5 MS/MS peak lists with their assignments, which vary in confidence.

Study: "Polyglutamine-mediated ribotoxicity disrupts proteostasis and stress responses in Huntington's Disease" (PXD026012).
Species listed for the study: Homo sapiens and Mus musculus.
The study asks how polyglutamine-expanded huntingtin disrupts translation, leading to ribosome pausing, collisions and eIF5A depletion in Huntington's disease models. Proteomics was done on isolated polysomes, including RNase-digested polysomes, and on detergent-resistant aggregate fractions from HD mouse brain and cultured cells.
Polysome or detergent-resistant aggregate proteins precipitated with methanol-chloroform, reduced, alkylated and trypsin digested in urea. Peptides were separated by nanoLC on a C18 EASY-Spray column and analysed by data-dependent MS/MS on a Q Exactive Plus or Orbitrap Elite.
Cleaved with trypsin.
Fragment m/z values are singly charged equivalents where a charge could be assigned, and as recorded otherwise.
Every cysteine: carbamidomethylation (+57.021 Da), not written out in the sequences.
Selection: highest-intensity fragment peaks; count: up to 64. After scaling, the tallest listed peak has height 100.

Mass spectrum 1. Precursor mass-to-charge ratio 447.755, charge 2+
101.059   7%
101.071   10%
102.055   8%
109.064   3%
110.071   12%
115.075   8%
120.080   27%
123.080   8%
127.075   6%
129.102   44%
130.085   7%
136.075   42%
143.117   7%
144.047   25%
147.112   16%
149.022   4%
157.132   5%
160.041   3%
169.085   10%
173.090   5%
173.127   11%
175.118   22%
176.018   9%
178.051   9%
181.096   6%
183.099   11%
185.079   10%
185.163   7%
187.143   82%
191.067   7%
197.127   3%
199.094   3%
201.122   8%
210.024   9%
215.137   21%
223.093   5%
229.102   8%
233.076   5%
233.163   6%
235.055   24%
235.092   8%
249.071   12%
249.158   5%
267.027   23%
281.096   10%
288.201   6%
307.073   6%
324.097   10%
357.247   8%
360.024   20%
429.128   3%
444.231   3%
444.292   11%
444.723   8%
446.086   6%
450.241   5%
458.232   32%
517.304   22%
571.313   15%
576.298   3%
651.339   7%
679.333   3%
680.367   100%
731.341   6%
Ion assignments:
y1 +R 175.118
y2 +I 288.201
y4 +TQ 517.304
y5 +Y 680.367
b2 +TL 215.137
b2-H2O 197.127
a2 187.143
Imm-Q 101.071
Imm-Y 136.075
Suggested sequence: TLYTQIR - about even, 55%

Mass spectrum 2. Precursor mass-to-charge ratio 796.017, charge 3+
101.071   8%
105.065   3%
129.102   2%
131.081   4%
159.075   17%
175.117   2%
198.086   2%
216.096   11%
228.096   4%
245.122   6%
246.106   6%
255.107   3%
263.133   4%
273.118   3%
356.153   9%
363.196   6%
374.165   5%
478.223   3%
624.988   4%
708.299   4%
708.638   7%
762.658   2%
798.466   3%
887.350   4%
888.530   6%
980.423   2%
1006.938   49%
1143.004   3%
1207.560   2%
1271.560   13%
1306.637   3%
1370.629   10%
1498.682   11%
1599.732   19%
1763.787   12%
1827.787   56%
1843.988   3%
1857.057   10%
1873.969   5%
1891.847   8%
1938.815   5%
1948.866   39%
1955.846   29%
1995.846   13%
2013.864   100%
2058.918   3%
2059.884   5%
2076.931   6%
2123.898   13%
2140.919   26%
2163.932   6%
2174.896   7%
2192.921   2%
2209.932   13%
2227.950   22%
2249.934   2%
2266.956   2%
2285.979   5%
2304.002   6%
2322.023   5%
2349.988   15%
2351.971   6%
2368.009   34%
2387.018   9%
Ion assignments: nothing assigned
Suggested sequence: no reliable match

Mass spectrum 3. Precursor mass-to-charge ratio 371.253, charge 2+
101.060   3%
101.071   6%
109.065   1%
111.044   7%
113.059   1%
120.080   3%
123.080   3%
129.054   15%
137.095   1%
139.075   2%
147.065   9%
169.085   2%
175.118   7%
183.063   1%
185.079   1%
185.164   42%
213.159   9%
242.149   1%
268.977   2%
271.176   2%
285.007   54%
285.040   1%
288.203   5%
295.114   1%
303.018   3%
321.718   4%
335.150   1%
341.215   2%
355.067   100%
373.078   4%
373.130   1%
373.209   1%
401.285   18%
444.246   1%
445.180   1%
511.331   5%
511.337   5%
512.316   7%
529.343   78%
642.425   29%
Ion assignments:
y1 +R 175.118
y2 +I 288.203
y3 +L 401.285
y5 +AG 529.343
y6 +L 642.425
y6^2+ 321.718
b2 +VL 213.159
b4 +AG 341.215
y2-NH3 271.176
y5-NH3 512.316
a2 185.164
int(LAG) 242.149
Suggested sequence: VLAGLIR - less likely, 35% / VLAGILR - less likely, 35%
Leucine and isoleucine cannot be told apart here.

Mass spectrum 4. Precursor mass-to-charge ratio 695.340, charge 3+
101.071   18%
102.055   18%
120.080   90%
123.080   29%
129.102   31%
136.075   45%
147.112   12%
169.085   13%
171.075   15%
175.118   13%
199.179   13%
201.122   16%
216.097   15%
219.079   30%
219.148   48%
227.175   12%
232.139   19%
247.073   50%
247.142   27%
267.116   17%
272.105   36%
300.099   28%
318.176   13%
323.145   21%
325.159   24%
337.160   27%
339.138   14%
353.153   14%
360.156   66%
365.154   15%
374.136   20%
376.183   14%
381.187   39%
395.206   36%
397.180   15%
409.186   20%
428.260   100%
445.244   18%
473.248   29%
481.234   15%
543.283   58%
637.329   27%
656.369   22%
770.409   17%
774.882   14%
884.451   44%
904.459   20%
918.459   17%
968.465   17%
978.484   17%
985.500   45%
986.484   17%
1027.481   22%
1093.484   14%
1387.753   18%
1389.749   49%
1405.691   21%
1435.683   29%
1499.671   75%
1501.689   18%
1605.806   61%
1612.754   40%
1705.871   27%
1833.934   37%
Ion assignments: nothing assigned
Suggested sequence: no reliable match

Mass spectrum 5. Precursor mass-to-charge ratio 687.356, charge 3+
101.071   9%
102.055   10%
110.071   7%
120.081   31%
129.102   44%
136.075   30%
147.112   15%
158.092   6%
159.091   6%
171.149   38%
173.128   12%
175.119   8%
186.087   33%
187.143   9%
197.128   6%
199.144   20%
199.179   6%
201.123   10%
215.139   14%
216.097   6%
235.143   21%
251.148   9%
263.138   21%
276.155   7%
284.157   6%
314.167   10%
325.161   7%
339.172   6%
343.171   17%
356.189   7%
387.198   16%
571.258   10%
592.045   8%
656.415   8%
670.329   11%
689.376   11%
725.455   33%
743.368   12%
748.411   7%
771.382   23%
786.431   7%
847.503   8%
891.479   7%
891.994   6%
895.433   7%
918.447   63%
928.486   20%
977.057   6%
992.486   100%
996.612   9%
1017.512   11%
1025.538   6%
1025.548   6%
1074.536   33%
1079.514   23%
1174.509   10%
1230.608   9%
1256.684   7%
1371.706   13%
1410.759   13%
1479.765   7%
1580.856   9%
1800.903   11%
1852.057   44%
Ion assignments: nothing assigned
Suggested sequence: not identified